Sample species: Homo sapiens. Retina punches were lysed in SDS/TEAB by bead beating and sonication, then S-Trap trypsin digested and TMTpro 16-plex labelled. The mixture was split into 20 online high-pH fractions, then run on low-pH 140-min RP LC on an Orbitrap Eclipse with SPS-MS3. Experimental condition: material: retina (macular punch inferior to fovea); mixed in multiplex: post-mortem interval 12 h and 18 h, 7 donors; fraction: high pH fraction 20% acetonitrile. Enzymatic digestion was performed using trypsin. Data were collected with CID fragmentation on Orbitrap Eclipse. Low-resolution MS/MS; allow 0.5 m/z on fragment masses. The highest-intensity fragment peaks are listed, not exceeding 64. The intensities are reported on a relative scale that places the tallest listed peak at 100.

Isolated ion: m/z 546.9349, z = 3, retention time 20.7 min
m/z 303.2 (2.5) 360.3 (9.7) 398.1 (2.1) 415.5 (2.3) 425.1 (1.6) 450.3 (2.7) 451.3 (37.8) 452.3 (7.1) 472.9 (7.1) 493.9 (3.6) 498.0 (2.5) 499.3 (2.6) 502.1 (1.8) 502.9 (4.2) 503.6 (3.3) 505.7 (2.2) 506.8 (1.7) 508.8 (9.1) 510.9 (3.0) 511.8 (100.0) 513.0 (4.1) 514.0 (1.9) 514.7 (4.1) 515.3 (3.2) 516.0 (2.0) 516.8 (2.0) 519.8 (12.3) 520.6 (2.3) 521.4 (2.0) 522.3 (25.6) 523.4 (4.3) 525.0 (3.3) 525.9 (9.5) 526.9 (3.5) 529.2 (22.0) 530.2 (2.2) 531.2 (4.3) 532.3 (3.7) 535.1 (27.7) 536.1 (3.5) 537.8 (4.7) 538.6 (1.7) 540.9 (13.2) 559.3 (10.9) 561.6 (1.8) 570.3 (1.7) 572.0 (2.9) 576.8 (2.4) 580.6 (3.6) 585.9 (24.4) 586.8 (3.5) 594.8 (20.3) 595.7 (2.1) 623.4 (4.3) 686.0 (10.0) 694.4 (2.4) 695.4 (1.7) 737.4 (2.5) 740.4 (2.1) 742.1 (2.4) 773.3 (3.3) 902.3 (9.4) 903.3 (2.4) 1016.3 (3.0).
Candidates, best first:
1. IHM(ox)GSC(cam)AENTAK(tmtpro) [confident, 98%]
PTMs: oxidation on M3, carbamidomethylation on C6 and a TMTpro tag on K12 | Molecular formula: C60[13C]7H112N18[15N]2O23S2 | Calculated mass: 1637.7826 Da | Backbone bonds with an ion: 6 of 11 | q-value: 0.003 | Protein match: Acetyl-CoA acetyltransferase, mitochondrial (ACAT1, P24752) | Residues: 191-202 | Species: Homo sapiens | Residues the ladder does not order: I1-M3, G4-A7
Matched peaks: 451.3: y1; 522.3: y2; 623.4: y3; 737.4: y4; 398.1: b3; 773.3: b7; 902.3: b8; 1016.3: b9; 508.8: b9(2+); 559.3: b10(2+); 594.8: b11(2+); 686.0: y10-H2O(2+); 585.9: b11-H2O(2+); 452.3: y1+i; 523.4: y2+i; 903.3: b8+i